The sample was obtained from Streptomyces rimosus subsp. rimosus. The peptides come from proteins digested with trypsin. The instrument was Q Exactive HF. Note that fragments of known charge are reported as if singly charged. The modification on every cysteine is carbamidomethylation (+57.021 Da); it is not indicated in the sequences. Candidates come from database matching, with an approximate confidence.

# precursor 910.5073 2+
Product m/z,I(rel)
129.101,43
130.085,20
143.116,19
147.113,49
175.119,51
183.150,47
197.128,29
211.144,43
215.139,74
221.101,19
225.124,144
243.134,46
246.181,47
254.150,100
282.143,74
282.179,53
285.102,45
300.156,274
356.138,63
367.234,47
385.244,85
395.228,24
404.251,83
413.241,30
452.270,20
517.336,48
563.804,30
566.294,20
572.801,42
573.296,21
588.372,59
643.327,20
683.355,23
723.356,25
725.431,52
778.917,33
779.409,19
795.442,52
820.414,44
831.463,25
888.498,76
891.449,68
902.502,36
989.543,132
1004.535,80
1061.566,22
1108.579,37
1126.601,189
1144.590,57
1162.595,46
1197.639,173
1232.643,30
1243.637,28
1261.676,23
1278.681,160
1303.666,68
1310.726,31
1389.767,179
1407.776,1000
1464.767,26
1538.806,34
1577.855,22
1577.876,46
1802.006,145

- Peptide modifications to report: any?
  Modifications to report: none.

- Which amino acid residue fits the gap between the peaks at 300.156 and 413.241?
  Peak-to-peak difference 113.085; matches leucine or isoleucine (L/I), residue mass 113.084.

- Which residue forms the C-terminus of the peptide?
  Lysine, i.e. K.

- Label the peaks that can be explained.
  129.101 -> y1-H2O; 130.085 -> y1-NH3; 147.113 -> y1; 183.150 -> int LP-CO; 211.144 -> int LP; 215.139 -> a2; 225.124 -> b2-H2O; 243.134 -> b2; 246.181 -> y2; 282.143 -> b3-H2O; 282.179 -> int PLA; 300.156 -> b3; 385.244 -> a4; 395.228 -> b4-H2O; 404.251 -> y4; 413.241 -> b4; 517.336 -> y5; 563.804 -> y10++; 588.372 -> y6; 683.355 -> int PLAHTY; 725.431 -> y7; 778.917 -> b15-H2O++; 888.498 -> y8; 989.543 -> y9; 1126.601 -> y10; 1197.639 -> y11; 1232.643 -> b11; 1310.726 -> y12; 1389.767 -> y13-H2O; 1407.776 -> y13; 1577.876 -> y15

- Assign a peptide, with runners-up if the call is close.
  ELGLPLAHTYHALGTVK
Conf.: secure